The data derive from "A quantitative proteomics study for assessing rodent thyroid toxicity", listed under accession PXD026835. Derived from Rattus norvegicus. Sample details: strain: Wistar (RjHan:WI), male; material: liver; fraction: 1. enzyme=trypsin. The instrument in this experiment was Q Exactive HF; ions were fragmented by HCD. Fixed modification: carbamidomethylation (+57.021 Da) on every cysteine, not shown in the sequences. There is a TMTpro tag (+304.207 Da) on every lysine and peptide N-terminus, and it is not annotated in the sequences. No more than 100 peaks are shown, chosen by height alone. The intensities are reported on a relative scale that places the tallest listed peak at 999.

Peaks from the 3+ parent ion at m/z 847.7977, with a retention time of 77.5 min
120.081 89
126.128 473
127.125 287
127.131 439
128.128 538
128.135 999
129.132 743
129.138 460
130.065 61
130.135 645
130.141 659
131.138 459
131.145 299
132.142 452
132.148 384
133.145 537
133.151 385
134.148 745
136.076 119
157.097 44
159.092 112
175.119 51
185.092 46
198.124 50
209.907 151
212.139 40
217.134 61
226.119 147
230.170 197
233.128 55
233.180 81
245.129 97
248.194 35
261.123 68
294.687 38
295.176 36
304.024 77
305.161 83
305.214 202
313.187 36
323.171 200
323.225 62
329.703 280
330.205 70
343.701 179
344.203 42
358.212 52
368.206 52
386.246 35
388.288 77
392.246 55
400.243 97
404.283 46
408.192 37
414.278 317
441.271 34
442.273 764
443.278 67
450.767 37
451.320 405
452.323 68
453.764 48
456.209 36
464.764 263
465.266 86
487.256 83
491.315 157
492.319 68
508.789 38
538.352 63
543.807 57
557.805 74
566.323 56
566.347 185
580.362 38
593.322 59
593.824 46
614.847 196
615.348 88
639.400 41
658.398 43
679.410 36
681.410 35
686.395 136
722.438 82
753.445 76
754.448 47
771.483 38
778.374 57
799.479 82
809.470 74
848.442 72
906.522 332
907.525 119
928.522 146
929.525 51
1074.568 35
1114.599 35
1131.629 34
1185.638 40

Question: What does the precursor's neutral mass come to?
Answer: 2540.371 Da = 3 × (m/z − 1.00728).

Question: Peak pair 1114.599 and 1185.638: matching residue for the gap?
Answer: The spacing of 71.039 matches alanine (A), whose residue mass is 71.037.

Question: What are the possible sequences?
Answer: HPFIEWAQPPQPSGVDK (almost certain, 99%)

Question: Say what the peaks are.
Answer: 128.135 reporter, 442.273 b1, 134.148 reporter, 129.132 reporter, 130.141 reporter, 130.135 reporter, 128.128 reporter, 133.145 reporter, 126.128 reporter, 129.138 reporter, 131.138 reporter, 132.142 reporter, 127.131 reporter, 451.320 y1, 133.151 reporter, 132.148 reporter, 906.522 y6, 414.278 a1, 131.145 reporter, 127.125 reporter, 464.764 b5(2+), 305.214 intact tag, 323.171 int(QPP), 614.847 y9(2+), 566.347 y2, 343.701 b3(2+), 226.119 int(QP), 928.522 b5, 686.395 b3, 907.525 y6 isotope, 159.092 immonium W, 400.243 b4(2+), 245.129 int(PF), 120.081 immonium F, 615.348 y9(2+) isotope, 465.266 b5(2+) isotope, 487.256 int(PFIE), 722.438 y4, 799.479 b4, 809.470 y5, 557.805 b6(2+), 452.323 y1 isotope, 443.278 b1 isotope, 217.134 int(PF-CO), 593.322 b7(2+), 566.323 y8(2+), 358.212 int(PFI), 929.525 b5 isotope, 198.124 int(QP-CO), 453.764 y6(2+), 185.092 int(PS), 593.824 b7(2+) isotope, 157.097 int(GV), 658.398 a3, 344.203 b3(2+) isotope, 1185.638 b7, 771.483 a4, 508.789 y7-H2O(2+), 456.209 int(PSGVD), 1114.599 b6, 1131.629 y8

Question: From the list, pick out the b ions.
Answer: b1, b3, b4, b5, b6 and b7.

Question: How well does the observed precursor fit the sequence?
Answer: The calculated m/z equals 847.7964; accordingly, the error equals +1.6 ppm.

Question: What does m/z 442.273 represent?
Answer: m/z 442.273 = b1; the first residue (H), charge 1+.